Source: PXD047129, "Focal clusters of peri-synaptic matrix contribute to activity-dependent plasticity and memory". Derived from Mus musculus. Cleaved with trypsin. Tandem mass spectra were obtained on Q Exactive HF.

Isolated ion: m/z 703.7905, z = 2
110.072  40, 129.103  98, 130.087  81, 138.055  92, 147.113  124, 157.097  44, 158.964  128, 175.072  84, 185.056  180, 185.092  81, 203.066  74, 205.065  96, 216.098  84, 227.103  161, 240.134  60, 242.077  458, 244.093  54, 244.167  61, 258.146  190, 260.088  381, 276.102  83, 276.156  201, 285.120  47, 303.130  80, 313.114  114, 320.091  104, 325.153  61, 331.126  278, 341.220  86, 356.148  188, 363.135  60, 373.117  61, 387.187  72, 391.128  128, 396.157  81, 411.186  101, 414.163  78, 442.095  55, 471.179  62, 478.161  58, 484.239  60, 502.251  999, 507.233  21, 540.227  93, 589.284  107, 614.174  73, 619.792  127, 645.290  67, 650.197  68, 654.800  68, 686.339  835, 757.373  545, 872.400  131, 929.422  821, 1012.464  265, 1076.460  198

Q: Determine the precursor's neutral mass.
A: First m/z − 1.00728, then × 2: 1405.566 Da.

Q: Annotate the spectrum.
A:
502.251: y4
686.339: y6
929.422: y9
757.373: y7
242.077: b3-H2O
260.088: b3
331.126: b4
1012.464: y10-CH4SO
276.156: y2
1076.460: y10
258.146: y2-H2O
356.148: internal-PEE
185.056: b2-H2O
227.103: internal-PE
872.400: y8
391.128: internal-AM[+15.9949]GD
147.113: y1
313.114: b4-H2O
589.284: y5
320.091: internal-M[+15.9949]GD
411.186: internal-PSPE
129.103: y1-H2O
205.065: internal-M[+15.9949]G
540.227: internal-PSPEE
216.098: internal-SGA
175.072: a2
276.102: internal-GAM[+15.9949]
130.087: y1-NH3
185.092: internal-PS
303.130: a4
414.163: b5-CH4SO
203.066: b2
387.187: y3-H2O
363.135: internal-SGAM[+15.9949]
484.239: y4-H2O
478.161: b5
244.093: internal-GDA
157.097: internal-PS-CO

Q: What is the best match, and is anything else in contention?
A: DSGAM[+15.9949]GDAPSPEEK
Confidence: 0.99

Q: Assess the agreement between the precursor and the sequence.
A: Theoretical m/z = 703.7906, thus error = -0.2 ppm.

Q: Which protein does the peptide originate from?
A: Tyrosine--tRNA ligase (Yars1, A2A7S7), residues 33 to 46.